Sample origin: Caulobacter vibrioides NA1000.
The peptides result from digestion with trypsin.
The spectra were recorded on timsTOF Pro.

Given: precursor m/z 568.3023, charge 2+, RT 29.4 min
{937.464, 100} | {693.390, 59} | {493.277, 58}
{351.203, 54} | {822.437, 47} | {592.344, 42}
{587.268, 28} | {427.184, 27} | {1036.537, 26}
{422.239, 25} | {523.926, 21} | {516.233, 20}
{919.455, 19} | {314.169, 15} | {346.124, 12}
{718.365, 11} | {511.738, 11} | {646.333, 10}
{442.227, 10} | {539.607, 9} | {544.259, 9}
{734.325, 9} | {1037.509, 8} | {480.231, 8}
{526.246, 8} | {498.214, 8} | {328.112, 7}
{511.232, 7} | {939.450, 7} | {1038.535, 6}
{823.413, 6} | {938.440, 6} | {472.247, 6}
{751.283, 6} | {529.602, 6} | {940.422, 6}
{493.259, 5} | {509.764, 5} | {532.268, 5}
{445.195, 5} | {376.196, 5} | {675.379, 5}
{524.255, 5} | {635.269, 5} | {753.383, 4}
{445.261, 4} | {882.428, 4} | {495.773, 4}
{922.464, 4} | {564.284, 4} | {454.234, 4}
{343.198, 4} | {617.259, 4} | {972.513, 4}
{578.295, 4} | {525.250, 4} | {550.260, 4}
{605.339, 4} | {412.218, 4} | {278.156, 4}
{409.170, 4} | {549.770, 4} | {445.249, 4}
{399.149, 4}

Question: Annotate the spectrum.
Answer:
| m/z | ion |
|---|---|
| 314.169 | b3 |
| 328.112 | DET-H2O internal |
| 343.198 | TVAA internal |
| 346.124 | DET internal |
| 351.203 | y3 |
| 422.239 | y4 |
| 445.195 | VDET internal |
| 493.277 | y5 |
| 509.764 | y10-H2O^2+ |
| 526.246 | b5-H2O |
| 544.259 | b5 |
| 592.344 | y6 |
| 675.379 | y7-H2O |
| 693.390 | y7 |
| 822.437 | y8 |
| 919.455 | y9-H2O |
| 937.464 | y9 |
| 1036.537 | y10 |

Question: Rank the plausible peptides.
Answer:
1. VVDETVAAFGK: firm

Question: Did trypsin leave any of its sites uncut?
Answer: None were missed.